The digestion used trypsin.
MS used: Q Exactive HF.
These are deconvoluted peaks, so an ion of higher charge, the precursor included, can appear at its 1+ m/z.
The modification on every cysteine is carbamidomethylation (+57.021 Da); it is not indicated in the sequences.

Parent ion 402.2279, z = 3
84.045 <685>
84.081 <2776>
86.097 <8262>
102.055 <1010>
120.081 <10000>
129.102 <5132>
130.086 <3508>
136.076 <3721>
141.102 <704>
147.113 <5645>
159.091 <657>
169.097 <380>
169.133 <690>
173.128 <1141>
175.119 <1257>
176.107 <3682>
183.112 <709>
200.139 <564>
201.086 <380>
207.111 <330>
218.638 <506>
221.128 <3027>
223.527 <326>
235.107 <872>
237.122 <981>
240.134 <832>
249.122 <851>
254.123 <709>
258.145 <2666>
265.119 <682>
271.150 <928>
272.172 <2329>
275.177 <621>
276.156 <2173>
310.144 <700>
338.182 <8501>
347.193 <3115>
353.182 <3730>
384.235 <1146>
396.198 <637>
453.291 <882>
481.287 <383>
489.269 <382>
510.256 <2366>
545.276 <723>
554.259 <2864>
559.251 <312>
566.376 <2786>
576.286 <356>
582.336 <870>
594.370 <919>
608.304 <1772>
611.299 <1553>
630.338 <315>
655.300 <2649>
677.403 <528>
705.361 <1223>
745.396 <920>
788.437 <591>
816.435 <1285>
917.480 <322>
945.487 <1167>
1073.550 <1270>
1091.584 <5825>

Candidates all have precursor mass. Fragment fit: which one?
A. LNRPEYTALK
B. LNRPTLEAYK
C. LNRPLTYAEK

C, that is, LNRPLTYAEK.

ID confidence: 99%
Marked peaks:
84.045: imm. E-18
84.081: imm. K-17
86.097: imm. L/I
102.055: imm. E
129.102: y1-18
130.086: y1-17
136.076: imm. Y
147.113: y1
200.139: a2
258.145: y2-18
276.156: y2
347.193: y3
384.235: b3
453.291: a4
481.287: b4
489.269: y8^2
510.256: y4
566.376: a5
594.370: b5
611.299: y5
677.403: b6-18
1091.584: y9